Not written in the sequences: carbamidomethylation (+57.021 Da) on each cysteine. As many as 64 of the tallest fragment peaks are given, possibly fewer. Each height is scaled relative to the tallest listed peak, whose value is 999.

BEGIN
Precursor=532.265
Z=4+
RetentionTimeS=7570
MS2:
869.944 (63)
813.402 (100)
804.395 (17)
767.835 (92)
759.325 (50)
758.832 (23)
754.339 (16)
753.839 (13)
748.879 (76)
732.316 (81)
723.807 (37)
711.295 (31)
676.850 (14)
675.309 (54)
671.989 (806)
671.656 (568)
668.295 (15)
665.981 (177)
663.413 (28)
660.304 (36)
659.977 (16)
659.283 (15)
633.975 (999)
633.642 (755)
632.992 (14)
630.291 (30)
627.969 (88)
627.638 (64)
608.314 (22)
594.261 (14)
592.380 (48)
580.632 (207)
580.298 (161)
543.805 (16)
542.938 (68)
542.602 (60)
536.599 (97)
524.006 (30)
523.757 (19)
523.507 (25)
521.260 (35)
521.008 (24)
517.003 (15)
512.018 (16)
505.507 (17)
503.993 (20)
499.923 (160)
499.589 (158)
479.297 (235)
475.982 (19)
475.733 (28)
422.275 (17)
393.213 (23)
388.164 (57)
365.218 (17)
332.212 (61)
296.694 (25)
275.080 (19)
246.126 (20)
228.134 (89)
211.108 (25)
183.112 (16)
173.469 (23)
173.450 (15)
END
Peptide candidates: {"INCLEGSHEFFEAIGFKK": "99%"}
Mods: only the fixed ones | Matched intensity: 84% | Backbone bonds with an ion: 12 of 17 | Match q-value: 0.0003 | Source protein: UBX domain-containing protein 6 (Ubxn6, Q99PL6) | Protein positions: 208-225 | Organism: Mus musculus | Measured neutral mass: 2125.031 Da | Residues the ladder does not order: G6-S7, H8-E9, F11-E12, F16-K18
Matched peaks: b2-17 at 211.108, b2 at 228.134, int. NC at 275.080, y5^2 at 296.694, y6^2 at 332.212, b3 at 388.164, y3 at 422.275, y4 at 479.297, y13^3 at 499.589, y13^3 isotope at 499.923, y17^4 at 503.993, y14^3 at 542.602, y14^3 isotope at 542.938, y9^2 at 543.805, y15^3 at 580.298, y15^3 isotope at 580.632, y5 at 592.380, b10^2 at 594.261, b5 at 630.291, y16^3 at 633.642, y16^3 isotope at 633.975, b11-17^2 at 659.283, y6 at 663.413, y17^3 at 671.656, y17^3 isotope at 671.989, y11^2 at 676.850, b12-17^2 at 723.807, b12^2 at 732.316, y13^2 at 748.879, b13-18^2 at 758.832, b13-17^2 at 759.325, b13^2 at 767.835, y14-18^2 at 804.395, y14^2 at 813.402, y15^2 at 869.944

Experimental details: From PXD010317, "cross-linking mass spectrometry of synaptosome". The sample material stems from Mus musculus. Synaptosomes/microsomes isolated by sucrose-gradient centrifugation, cross-linked with 1 mM DSSO, reduced, alkylated, Lys-C/trypsin digested, SCX fractionated; C18 reversed-phase LC on Orbitrap with CID-MS2-MS3-ETD-MS2 acquisition. Conditions of this sample: run type: fraction series; strain: C57BL/6; material: hippocampus; extract: synaptosome fraction; treatment: DSSO cross-linking; fraction: SCX fraction 19. The digest was prepared with trypsin. Fragmentation by CID; spectra measured on LTQ Orbitrap Elite.